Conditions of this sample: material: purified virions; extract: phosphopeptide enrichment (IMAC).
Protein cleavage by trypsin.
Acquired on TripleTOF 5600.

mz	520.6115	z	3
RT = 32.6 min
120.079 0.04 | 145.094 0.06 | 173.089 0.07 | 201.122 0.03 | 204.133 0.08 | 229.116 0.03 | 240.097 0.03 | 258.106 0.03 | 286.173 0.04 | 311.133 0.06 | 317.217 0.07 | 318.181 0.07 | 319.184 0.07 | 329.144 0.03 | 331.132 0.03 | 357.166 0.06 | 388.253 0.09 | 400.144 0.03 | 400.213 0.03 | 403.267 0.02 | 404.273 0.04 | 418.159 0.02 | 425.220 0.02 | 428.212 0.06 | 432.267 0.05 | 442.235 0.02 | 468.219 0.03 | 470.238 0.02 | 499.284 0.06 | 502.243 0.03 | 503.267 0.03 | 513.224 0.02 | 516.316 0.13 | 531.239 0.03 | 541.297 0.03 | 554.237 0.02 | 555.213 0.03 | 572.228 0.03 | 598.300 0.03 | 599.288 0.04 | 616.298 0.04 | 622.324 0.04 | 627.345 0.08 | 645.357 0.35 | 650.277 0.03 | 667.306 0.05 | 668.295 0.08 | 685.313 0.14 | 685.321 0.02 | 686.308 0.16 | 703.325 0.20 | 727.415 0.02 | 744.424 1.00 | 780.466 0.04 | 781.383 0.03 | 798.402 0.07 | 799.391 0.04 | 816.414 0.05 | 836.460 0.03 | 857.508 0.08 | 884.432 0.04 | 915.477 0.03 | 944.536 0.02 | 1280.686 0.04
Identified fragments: [(204.133, "y2 +GK"), (317.217, "y3 +L"), (388.253, "y4 +A"), (516.316, "y5 +Q"), (645.357, "y6 +E"), (744.424, "y7 +V"), (857.508, "y8 +I"), (944.536, "y9 +S"), (173.089, "b2 +TA"), (286.173, "b3 +L"), (502.243, "b5 +TD"), (616.298, "b6 +N"), (703.325, "b7 +S"), (816.414, "b8 +I"), (915.477, "b9 +V"), (499.284, "y5-NH3"), (627.345, "y6-H2O"), (685.313, "b7-H2O"), (686.308, "b7-NH3"), (798.402, "b8-H2O"), (799.391, "b8-NH3"), (201.122, "internal SI"), (229.116, "internal VE"), (240.097, "internal EQ-H2O"), (258.106, "internal EQ"), (311.133, "internal EQA-H2O"), (329.144, "internal EQA"), (418.159, "internal TDNS"), (428.212, "internal VEQA")]
Sequence: TALTDNSIVEQALGK
How sure: 0.99
Theoretical neutral mass: 1558.8203 Da; Mass error: -4.9 ppm; Intensity explained: 71%; Cleavages seen: 11 of 14; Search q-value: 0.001; Observed mass: 1558.813 Da; Stretches of unproven order: T1-A2, T4-D5, G14-K15